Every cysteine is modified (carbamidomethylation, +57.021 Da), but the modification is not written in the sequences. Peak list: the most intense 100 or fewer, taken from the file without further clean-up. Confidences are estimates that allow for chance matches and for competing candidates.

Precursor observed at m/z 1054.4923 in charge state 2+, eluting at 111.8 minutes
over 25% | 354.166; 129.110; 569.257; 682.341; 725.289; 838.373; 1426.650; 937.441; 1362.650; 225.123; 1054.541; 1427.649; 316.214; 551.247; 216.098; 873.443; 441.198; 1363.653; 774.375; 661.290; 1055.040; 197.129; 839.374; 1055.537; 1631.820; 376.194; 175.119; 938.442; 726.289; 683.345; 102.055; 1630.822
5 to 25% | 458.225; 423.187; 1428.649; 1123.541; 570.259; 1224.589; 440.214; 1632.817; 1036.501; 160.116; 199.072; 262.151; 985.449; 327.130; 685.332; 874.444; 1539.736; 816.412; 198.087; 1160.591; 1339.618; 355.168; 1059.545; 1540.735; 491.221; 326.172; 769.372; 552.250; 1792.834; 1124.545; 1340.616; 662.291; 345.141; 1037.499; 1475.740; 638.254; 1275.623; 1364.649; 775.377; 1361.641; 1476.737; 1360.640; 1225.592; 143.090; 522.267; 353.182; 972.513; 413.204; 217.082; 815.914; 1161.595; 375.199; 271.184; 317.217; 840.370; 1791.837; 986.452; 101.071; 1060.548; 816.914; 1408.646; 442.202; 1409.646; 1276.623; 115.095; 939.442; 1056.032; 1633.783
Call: ELQSQ[Ammonia-loss]ISDTSVVLSM[Oxidation]DNSR
Confidence: 0.70
Lower-ranked matches: ELQ[Ammonia-loss]SQISDTSVVLSM[Oxidation]DNSR, 0.05; something unlisted, 0.25
Precursor neutral mass: 2106.970 Da
Labelled peaks under the best match: b3-17 at 354.166, b5 at 569.257, b6 at 682.341, y6 at 725.289, y7 at 838.373, y13 at 1426.650, y8 at 937.441, y13-64 at 1362.650, b2-18 at 225.123, y13+i at 1427.649, b5-18 at 551.247, internal-QS at 216.098, y8-64 at 873.443, b4-17 at 441.198, y13-64+i at 1363.653, y7-64 at 774.375, y6-64 at 661.290, y7+i at 839.374, y3 at 376.194, y1 at 175.119, y8+i at 938.442, y6+i at 726.289, b6+i at 683.345, a1 at 102.055, b4 at 458.225, y13+2i at 1428.649, y10 at 1123.541, b5+i at 570.259, y11 at 1224.589, b4-18 at 440.214, y9 at 1036.501, internal-SQ[Ammonia-loss] at 199.072, y2 at 262.151, b9 at 985.449, internal-QSQ[Ammonia-loss] at 327.130, y8-64+i at 874.444, y14 at 1539.736, internal-QS-18 at 198.087, y11-64 at 1160.591, y12 at 1339.618, b3-17+i at 355.168, y10-64 at 1059.545, y14+i at 1540.735, y4 at 491.221, b7 at 769.372, b5-18+i at 552.250, y10+i at 1124.545, y12+i at 1340.616, y6-64+i at 662.291, y9+i at 1037.499, y14-64 at 1475.740, y5 at 638.254, y12-64 at 1275.623, y13-64+2i at 1364.649, y7-64+i at 775.377, y14-64+i at 1476.737, y11+i at 1225.592, b3-18 at 353.182, y9-64 at 972.513, internal-DT at 217.082, y11-64+i at 1161.595, b9+i at 986.452, immonium Q at 101.071, y10-64+i at 1060.548, y13-18 at 1408.646, b4-17+i at 442.202, y13-18+i at 1409.646, y12-64+i at 1276.623, y8+2i at 939.442

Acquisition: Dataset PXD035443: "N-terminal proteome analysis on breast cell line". In terms of species, the sample is from Homo sapiens. The study profiles protein N-termini (N-terminome) to find substrates affected by ATE1 (arginyltransferase) knockdown in breast cells. An immortalized breast epithelial cell line (HMEC) and a breast cancer cell line (T47D) were used, and N-terminal peptides were enriched and fractionated before LC-MS/MS. Sample conditions: material: cells; extract: N-terminal peptide enrichment; fraction: high-pH reversed-phase fraction 04. Protein digestion was performed with trypsin. Instrument: Q Exactive (fragmentation by HCD).